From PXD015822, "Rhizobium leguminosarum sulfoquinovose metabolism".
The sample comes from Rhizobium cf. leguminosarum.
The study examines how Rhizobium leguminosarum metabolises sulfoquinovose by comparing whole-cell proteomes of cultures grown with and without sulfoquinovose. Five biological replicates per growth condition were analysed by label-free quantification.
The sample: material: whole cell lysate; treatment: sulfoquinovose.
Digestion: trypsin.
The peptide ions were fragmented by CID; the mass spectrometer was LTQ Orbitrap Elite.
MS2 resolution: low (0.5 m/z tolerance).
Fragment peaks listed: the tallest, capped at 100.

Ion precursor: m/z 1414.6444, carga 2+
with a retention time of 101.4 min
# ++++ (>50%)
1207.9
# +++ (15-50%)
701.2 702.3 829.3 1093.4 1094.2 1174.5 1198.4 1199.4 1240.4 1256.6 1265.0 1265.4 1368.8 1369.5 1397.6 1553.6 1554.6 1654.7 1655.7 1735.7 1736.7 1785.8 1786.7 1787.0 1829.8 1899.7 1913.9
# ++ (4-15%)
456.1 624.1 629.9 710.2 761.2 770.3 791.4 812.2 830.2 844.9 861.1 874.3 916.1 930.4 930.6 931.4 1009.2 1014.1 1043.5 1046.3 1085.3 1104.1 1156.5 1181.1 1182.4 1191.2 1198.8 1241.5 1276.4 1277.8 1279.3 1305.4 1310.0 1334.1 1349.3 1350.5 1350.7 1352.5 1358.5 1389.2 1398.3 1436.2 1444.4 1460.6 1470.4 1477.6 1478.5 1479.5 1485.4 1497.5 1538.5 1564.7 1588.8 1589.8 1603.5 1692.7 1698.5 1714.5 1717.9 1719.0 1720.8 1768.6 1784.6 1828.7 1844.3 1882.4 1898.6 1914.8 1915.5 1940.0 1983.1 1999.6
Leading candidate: LWDPFAGQQMTGQQFYTQPENWR (high, 99%)
Chemical formula: C129H178N34O37S | Theoretical neutral mass: 2827.2813 Da | Precursor error: -2.5 ppm | Intensity explained: 40% | Bonds covered: 12 of 22 | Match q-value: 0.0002 | Observed mass: 2827.274 Da
Annotation: 701.2: y5, 770.3: b7-NH3, 829.3: y6, 930.4: y7, 1043.5: b9, 1093.4: y8, 1156.5: b10-H2O, 1174.5: b10, 1207.9: y20 2+, 1240.4: y9, 1241.5: y9 13C, 1265.0: y21 2+, 1368.8: y10, 1460.6: b13, 1478.5: y11-H2O, 1553.6: y12, 1554.6: y12 13C, 1654.7: y13, 1735.7: b15, 1768.6: y14-NH3, 1785.8: y14, 1786.7: y14 13C, 1913.9: y15, 1914.8: y15 13C